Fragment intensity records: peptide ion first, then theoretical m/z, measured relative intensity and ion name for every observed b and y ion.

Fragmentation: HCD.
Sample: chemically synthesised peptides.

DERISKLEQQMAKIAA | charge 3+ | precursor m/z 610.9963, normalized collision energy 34
161.092 825 y2+
245.077 138 b2+
274.176 97 y3+
401.178 159 b3+
402.271 134 y4+
421.740 225 b7++
473.308 112 y5+
486.261 258 b8++
514.262 219 b4+
550.291 248 b9++
601.294 304 b5+
604.349 176 y6+
614.320 338 b10++
679.840 274 b11++
715.359 765 b12++
729.389 462 b6+
732.407 78 y7+
779.406 999 b13++
835.948 219 b14++
842.473 226 b7+
971.516 261 b8+

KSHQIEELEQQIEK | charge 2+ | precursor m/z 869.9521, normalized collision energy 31
147.113 455 y1+
216.134 89 b2+
276.155 741 y2+
353.193 516 b3+
389.239 644 y3+
481.252 412 b4+
517.298 420 y4+
547.777 312 b9++
594.336 463 b5+
611.807 432 b10++
645.357 392 y5+
675.836 724 b11++
723.378 328 b6+
732.378 105 b12++
762.389 999 y12++
774.399 427 y6+
796.899 179 b13++
805.905 462 y13++
852.421 694 b7+
887.483 320 y7+
965.505 495 b8+
1016.526 348 y8+
1094.548 634 b9+
1145.568 904 y9+
1222.606 446 b10+
1258.652 813 y10+
1350.665 435 b11+
1386.711 473 y11+
1463.749 153 b12+

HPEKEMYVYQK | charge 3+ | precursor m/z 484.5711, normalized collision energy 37
147.113 483 y1+
235.119 712 b2+
275.171 384 y2+
311.153 123 b5++
364.162 98 b3+
376.673 57 b6++
438.235 999 y3+
458.205 155 b7++
492.257 46 b4+
507.739 54 b8++
537.303 473 y4+
544.776 55 y8++
621.299 94 b5+
657.824 17 y10++
700.366 351 y5+
752.340 147 b6+
831.407 178 y6+
915.403 92 b7+
960.450 118 y7+
1014.471 60 b8+
1088.544 77 y8+
1217.587 28 y9+

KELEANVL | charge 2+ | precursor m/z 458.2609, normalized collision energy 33
132.102 999 y1+
231.170 169 y2+
258.145 116 b2+
286.158 23 b5++
371.229 177 b3+
500.271 343 b4+
571.309 470 b5+
685.352 899 b6+
784.420 330 b7+

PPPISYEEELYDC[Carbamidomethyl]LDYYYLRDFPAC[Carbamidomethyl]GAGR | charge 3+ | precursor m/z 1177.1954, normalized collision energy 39
175.119 424 y1+
195.113 309 b2+
232.140 90 y2+
303.178 100 y3+
360.199 140 y4+
405.250 92 b4+
591.267 103 y6+
688.320 452 y7+
691.835 89 y12++
773.367 97 y13++
835.388 999 y8+
854.899 956 y14++
950.415 202 y9+
1048.969 368 y17++
1106.516 88 y10+
1188.015 104 y19++

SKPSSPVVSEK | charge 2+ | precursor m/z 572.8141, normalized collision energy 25
147.113 10 y1+
216.134 553 b2+
276.155 4 y2+
313.187 4 b3+
363.187 17 y3+
391.724 1 b8++
400.219 3 b4+
462.256 8 y4+
465.251 490 y9++
487.251 8 b5+
529.298 24 y10++
658.377 31 y6+
683.372 3 b7+
745.409 21 y7+
782.441 7 b8+
832.441 32 y8+
869.473 31 b9+
929.494 999 y9+
998.515 8 b10+

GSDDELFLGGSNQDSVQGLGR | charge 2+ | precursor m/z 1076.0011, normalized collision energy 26
145.061 3 b2+
175.119 36 y1+
232.140 203 y2+
260.088 8 b3+
345.224 32 y3+
375.115 42 b4+
402.246 192 y4+
504.157 69 b5+
530.305 177 y5+
617.241 147 b6+
629.373 51 y6+
637.808 6 y13++
694.350 26 y14++
716.405 115 y7+
764.310 191 b7+
767.884 47 y15++
824.426 49 y16++
831.432 92 y8+
877.394 148 b8+
934.415 43 b9+
959.490 59 y9+
991.437 22 b10+
1073.533 100 y10+
1078.469 18 b11+
1160.565 111 y11+
1192.512 9 b12+
1217.587 291 y12+
1274.608 999 y13+
1320.570 14 b13+
1387.692 454 y14+
1435.597 16 b14+
1534.761 282 y15+
1621.698 14 b16+
1647.845 35 y16+
1749.756 12 b17+
1919.862 11 b19+

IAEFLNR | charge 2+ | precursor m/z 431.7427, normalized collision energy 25
175.119 36 y1+
185.128 474 b2+
275.161 8 y4++
289.162 97 y2+
314.171 83 b3+
339.682 7 y5++
375.201 12 y6++
402.246 145 y3+
461.239 16 b4+
549.314 378 y4+
574.324 2 b5+
678.357 999 y5+
749.394 747 y6+

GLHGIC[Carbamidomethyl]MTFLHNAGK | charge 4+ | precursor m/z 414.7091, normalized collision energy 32
147.113 247 y1+
171.113 98 b2+
204.134 265 y2+
239.642 47 b5++
263.640 265 y5++
275.171 147 y3+
308.172 383 b3+
319.658 71 b6++
320.182 238 y6++
365.193 683 b4+
389.214 492 y4+
393.520 27 y10+++
393.716 392 y7++
444.240 414 y8++
478.277 398 b5+
509.761 103 y9++
526.273 999 y5+
638.308 377 b6+
639.357 651 y6+
646.318 52 y11++
786.426 273 y7+
887.473 154 y8+

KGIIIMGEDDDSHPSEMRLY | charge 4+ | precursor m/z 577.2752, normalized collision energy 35
182.081 961 y1+
186.124 54 b2+
295.165 48 y2+
299.208 194 b3+
357.223 63 b7++
412.292 730 b4+
448.221 75 y7++
451.266 40 y3+
516.750 96 y8++
525.376 999 b5+
560.266 143 y9++
582.307 133 y4+
617.780 114 y10++
656.416 100 b6+
675.293 140 y11++
711.349 40 y5+
713.438 78 b7+
732.807 340 y12++
798.372 75 b15++
798.381 75 y6+
825.839 396 y14++
842.480 20 b8+
891.359 85 y15++
895.434 733 y7+
928.414 208 b17++
1032.493 33 y8+
1119.525 24 y9+

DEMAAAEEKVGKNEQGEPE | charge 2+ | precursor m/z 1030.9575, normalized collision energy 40
148.060 58 y1+
245.077 999 b2+
245.113 886 y2+
376.117 396 b3+
447.154 208 b4+
518.192 91 b5+
589.229 32 b6+
718.271 26 b7+
930.416 10 y8+
987.438 17 y9+
1074.477 35 b10+

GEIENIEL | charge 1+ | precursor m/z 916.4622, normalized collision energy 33
132.102 23 y1+
187.071 661 b2+
261.145 123 y2+
300.155 999 b3+
374.229 40 y3+
429.198 501 b4+
488.271 28 y4+
543.241 484 b5+
656.325 522 b6+
785.368 26 b7+